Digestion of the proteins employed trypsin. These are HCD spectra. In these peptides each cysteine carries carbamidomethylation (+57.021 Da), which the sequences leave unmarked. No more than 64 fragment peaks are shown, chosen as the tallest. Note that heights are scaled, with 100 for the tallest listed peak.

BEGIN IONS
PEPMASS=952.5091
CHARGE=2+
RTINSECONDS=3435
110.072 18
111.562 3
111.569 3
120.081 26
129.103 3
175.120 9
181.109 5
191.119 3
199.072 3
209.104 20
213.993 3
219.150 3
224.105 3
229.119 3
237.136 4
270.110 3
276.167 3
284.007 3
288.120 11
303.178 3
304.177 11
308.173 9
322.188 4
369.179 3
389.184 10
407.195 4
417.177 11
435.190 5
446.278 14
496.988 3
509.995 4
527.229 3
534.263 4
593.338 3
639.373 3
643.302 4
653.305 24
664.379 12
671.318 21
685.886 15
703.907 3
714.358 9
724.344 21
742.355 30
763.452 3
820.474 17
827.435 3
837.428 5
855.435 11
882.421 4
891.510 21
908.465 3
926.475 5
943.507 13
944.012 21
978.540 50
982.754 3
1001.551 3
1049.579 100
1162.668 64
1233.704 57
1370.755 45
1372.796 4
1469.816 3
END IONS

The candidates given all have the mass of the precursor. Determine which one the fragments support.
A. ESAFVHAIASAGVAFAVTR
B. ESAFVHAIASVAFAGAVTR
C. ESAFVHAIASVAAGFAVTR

A.

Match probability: 99%
Labelled peaks:
110.072  imm(H)
120.081  imm(F)
175.120  y1
181.109  int HA-CO
199.072  b2-H2O
209.104  int HA
237.136  int VH
270.110  b3-H2O
276.167  y2
288.120  b3
308.173  int VHA
322.188  int HAI
407.195  a4
417.177  b4-H2O
435.190  b4
446.278  y4
534.263  b5
593.338  y5
653.305  b6-H2O
664.379  y6
671.318  b6
685.886  y14^2+
714.358  a7
724.344  b7-H2O
742.355  b7
763.452  y7
820.474  y8
837.428  b8-H2O
855.435  b8
891.510  y9
908.465  b9-H2O
926.475  b9
943.507  parent-H2O^2+
944.012  parent-H2O^2+ iso1
978.540  y10
1049.579  y11
1162.668  y12
1233.704  y13
1370.755  y14
1469.816  y15